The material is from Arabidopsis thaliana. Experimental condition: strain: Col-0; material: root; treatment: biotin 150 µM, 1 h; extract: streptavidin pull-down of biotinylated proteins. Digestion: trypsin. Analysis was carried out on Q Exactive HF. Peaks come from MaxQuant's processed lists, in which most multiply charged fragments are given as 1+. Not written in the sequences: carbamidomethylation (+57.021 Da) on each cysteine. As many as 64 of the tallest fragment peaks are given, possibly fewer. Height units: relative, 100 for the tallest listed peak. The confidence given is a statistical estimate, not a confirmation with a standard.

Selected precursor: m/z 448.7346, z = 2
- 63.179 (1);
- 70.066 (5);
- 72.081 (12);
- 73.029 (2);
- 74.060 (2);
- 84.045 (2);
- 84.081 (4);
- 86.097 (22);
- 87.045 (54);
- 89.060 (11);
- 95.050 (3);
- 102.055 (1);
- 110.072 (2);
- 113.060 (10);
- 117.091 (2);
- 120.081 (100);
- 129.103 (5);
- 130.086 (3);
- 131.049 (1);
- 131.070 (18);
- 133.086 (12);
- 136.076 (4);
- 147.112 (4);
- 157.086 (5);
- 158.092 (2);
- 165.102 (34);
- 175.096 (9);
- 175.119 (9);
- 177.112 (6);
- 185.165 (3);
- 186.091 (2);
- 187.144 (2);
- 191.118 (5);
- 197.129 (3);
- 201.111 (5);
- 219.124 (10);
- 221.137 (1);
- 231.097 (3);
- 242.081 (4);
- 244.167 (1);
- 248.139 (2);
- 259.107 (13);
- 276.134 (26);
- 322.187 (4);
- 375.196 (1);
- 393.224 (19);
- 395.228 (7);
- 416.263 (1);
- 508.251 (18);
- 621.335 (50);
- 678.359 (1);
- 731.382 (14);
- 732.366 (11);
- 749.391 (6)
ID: FQLDAFR
Match probability: 99%
Modified residues: none | Elemental formula: C42H61N11O11 | Precursor error: -0.6 ppm | Backbone bonds with an ion: 6 of 6 | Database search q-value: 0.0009 | Neutral mass: 895.455 Da | Stretches of unproven order: none
Fragment matches: 120.081 imm F; 621.335 y5; 276.134 b2; 86.097 imm L/I; 393.224 y3; 508.251 y4; 731.382 y6-H2O; 259.107 b2-NH3; 732.366 y6-NH3; 175.119 y1; 749.391 y6; 322.187 y2; 248.139 a2; 158.092 y1-NH3; 84.045 imm Q-NH3; 375.196 y6++